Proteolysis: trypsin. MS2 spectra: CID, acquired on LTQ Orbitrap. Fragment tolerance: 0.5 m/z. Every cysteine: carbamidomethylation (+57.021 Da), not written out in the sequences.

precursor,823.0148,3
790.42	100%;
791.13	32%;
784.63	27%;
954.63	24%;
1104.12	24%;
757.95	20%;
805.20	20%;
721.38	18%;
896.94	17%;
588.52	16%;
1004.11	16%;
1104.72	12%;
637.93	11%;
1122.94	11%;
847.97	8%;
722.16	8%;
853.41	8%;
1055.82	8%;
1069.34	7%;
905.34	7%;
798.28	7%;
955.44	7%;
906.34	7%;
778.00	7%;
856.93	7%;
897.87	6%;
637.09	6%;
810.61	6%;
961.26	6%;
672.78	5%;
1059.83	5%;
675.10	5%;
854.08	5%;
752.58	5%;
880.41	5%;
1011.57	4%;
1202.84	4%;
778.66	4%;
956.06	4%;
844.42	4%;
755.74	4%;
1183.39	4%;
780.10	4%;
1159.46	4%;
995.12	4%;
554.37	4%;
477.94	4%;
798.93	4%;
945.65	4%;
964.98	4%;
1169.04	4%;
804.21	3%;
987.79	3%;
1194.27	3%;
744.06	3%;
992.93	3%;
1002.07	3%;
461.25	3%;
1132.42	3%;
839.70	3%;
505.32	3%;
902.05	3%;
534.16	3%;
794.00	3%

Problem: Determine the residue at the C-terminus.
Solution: Arginine (R)

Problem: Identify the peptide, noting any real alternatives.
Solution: MEAEVDSPS(+79.97)PAPS(+79.97)LGERLEHR (98%)

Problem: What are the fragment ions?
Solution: 461.25 b4; 554.37 y4; 721.38 y12²⁺; 790.42 precursor-H3PO4³⁺; 805.20 y13²⁺; 847.97 y15-H3PO4²⁺; 853.41 y14²⁺; 896.94 y15²⁺; 954.63 y16²⁺; 964.98 b18-H3PO4²⁺; 1004.11 y17²⁺; 1104.12 y19²⁺

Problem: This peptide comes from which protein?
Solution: Chromodomain helicase DNA binding protein 3 (Chd3, B1AR17), residues 1645 to 1665.

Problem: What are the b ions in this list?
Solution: b4.

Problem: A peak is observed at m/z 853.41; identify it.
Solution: m/z 853.41 corresponds to y14²⁺, i.e. the last 14 residues (PSPAPSLGERLEHR), charge 2+.